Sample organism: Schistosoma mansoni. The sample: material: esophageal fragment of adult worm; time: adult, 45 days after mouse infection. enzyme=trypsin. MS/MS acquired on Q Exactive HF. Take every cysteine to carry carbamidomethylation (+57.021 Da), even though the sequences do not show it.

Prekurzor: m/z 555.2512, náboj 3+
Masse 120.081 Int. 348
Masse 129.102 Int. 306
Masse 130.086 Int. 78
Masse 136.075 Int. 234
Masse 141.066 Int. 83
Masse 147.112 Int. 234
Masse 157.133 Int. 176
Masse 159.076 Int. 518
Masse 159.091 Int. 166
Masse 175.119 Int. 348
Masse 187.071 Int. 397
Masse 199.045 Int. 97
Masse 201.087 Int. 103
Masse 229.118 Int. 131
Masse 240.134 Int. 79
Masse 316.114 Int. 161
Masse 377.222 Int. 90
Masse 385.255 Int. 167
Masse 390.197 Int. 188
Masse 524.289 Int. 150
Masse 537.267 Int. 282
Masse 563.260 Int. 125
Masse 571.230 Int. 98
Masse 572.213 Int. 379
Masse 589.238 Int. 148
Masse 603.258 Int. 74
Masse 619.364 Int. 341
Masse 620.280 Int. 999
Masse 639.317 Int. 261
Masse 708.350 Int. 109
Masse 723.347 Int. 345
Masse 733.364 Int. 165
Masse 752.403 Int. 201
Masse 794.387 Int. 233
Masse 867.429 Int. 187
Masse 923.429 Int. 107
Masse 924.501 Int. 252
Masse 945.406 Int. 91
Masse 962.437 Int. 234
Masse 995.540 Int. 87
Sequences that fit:
* QCSNVIDNLGCIDR [90%]
Modified residues: only the fixed ones; Elemental formula: C65H110N22O25S2; Error: -8.2 ppm; Intensity explained: 30%; Cleavages seen: 6 of 13; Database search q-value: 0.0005; Organism: Schistosoma mansoni; Measured neutral mass: 1662.732 Da; Stretches of unproven order: Q1-V5, D7-N8, C11-D13
Identified fragments:
| m/z | ion |
|---|---|
| 175.119 | y1 |
| 563.260 | y4 |
| 620.280 | y5 |
| 733.364 | y6 |
| 962.437 | y8 |
| 589.238 | b5 |
| 603.258 | y5-NH3 |
| 945.406 | y8-NH3 |
| 571.230 | b5-H2O |
| 572.213 | b5-NH3 |
Further peaks fit a co-eluting peptide: AGNDLDFMVK/2 at m/z 555.27, with y1 147.112, y3 377.222, y4 524.289, y5 639.317, y6 752.403, y7 867.429